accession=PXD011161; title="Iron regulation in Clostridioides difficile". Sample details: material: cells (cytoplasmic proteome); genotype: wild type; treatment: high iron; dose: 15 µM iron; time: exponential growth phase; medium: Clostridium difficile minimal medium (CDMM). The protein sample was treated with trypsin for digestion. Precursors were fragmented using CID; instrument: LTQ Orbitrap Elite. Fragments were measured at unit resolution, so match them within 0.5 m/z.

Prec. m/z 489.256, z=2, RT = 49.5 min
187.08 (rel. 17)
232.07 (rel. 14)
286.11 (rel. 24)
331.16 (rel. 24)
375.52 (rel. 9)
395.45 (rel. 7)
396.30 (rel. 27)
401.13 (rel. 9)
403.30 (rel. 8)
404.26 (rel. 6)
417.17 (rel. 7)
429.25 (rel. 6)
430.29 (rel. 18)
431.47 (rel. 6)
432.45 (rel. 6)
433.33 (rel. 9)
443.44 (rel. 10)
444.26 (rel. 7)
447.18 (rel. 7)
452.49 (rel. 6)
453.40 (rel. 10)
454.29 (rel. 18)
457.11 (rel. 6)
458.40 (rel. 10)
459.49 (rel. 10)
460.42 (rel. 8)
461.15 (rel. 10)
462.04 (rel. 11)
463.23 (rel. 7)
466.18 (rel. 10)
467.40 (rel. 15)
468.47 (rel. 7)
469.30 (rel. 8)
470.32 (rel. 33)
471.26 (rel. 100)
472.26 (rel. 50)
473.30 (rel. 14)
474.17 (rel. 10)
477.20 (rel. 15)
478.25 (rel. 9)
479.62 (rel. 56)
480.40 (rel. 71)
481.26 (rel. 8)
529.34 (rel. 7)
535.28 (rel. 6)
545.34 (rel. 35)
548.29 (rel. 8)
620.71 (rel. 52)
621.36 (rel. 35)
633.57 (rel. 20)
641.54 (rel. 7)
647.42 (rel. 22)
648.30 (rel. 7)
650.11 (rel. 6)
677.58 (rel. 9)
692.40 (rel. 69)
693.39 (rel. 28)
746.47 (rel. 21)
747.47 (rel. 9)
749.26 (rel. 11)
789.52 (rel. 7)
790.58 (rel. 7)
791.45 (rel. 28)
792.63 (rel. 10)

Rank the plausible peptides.
GEVFDVVGR (99%)

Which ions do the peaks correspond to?
480.40: prec-H2O²⁺; 692.40: y6; 545.34: y5; 791.45: y7; 693.39: y6 iso1; 396.30: y7²⁺; 286.11: b3; 331.16: y3; 647.42: b6; 746.47: b7; 430.29: y4; 187.08: b2; 232.07: y2; 792.63: y7 iso1; 433.33: b4; 747.47: b7 iso1; 548.29: b5; 648.30: b6 iso1; 431.47: y4 iso1

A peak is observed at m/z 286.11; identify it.
At m/z 286.11 the ion is b3, which denotes the first 3 residues (GEV), charge 1+.

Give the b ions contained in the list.
b2, b3, b4, b5, b6 and b7.

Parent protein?
Alanine racemase (alr2, A0AAX3H229), residues 304 to 312; the same sequence is also encoded elsewhere (other genes: 1).